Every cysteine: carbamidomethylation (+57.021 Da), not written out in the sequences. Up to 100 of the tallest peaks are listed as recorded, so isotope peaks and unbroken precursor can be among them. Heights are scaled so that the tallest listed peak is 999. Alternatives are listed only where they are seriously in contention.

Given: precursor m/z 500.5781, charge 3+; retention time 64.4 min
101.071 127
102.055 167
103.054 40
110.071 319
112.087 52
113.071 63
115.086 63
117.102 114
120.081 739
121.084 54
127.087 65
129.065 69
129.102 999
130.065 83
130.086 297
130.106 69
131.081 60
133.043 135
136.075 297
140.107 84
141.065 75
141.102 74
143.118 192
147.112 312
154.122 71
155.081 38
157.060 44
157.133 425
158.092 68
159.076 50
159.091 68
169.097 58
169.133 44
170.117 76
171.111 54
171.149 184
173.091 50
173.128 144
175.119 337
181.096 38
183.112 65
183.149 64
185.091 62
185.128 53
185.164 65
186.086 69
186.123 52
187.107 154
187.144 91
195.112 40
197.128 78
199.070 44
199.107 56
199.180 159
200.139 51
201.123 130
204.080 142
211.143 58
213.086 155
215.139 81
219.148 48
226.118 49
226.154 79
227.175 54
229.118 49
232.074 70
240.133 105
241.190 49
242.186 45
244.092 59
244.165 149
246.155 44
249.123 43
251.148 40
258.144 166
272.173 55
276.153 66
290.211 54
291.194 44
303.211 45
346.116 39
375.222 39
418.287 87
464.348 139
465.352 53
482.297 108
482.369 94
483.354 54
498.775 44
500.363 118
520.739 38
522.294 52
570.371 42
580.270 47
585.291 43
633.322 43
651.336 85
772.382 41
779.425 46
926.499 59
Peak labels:
147.112 y1 +K
276.153 y2 +E
375.222 y3 +V
522.294 y4 +F
651.336 y5 +E
779.425 y6 +K
926.499 y7 +F
585.291 y9^2 +NE
129.102 y1-H2O
130.086 y1-NH3
258.144 y2-H2O
130.065 y2-NH3^2
633.322 y5-H2O
102.055 Imm-E
120.081 Imm-F
133.043 Imm-C(cam)
121.084 Imm-F isotope
130.106 y1-H2O isotope
Peptide candidates:
* VCANEFKEFVEK: very strong, 99%
Modifications: only the fixed ones; Monoisotopic mass: 1498.7126 Da; Precursor error: -0.1 ppm; Share of listed intensity explained: 33%; Bonds covered: 8 of 11; Source protein: General transcription factor 3C polypeptide 1 (GTF3C1, Q12789); Protein positions: 1362-1373; Neutral mass: 1498.712 Da; Residues whose order the peaks leave open: V1-A3, N4-E5

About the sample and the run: Source organism: Homo sapiens. Experimental condition: material: peripheral blood mononuclear cells; treatment: inflammatory stimulation; extract: nuclear proteins; method: Q Exactive LC-MS/MS. Protein digestion was performed with trypsin. Frag. method: HCD.